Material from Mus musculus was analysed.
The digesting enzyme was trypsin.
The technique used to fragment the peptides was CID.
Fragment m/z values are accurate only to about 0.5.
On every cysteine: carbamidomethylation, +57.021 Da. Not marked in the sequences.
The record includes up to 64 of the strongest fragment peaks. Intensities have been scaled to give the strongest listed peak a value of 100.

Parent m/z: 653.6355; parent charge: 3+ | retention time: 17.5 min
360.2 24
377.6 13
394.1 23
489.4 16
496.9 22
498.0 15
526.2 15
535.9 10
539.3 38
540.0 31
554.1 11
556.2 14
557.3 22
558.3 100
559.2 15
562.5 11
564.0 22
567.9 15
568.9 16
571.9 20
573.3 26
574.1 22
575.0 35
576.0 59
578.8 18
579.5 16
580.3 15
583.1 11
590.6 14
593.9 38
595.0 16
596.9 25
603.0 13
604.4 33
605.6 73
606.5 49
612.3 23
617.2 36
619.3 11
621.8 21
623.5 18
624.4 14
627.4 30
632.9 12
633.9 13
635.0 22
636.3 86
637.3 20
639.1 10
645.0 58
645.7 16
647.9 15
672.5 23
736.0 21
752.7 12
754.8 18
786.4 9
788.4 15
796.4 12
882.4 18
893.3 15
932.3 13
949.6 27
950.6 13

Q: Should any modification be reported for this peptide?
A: Yes (cyclisation to pyroglutamate on the N-terminus).

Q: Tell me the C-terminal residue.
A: R, arginine.

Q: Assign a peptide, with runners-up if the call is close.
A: (-17.03)-QQQSSGRGHQGAHQEQGR
How sure: firm

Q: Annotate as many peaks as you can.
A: 360.2 -> y3 | 489.4 -> y4 | 539.3 -> b10^2 | 567.9 -> b11^2 | 603.0 -> y11^2 | 617.2 -> y5 | 647.9 -> precursor-H2O^3 | 736.0 -> b14^2 | 796.4 -> y15^2 | 882.4 -> y8 | 893.3 -> b17^2 | 949.6 -> b9 | 950.6 -> b9 13C

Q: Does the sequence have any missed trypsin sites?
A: Missed sites: 1, after R7.

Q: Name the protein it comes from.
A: Filaggrin (Flg, P11088), residues 197 to 214 (not unique: other genes encoding it, 3).

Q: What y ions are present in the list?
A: y3, y4, y5, y8, y11 and y15.

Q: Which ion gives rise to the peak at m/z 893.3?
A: The annotation at m/z 893.3 is b17^2, which stands for the first 17 residues (QQQSSGRGHQGAHQEQG), charge 2+.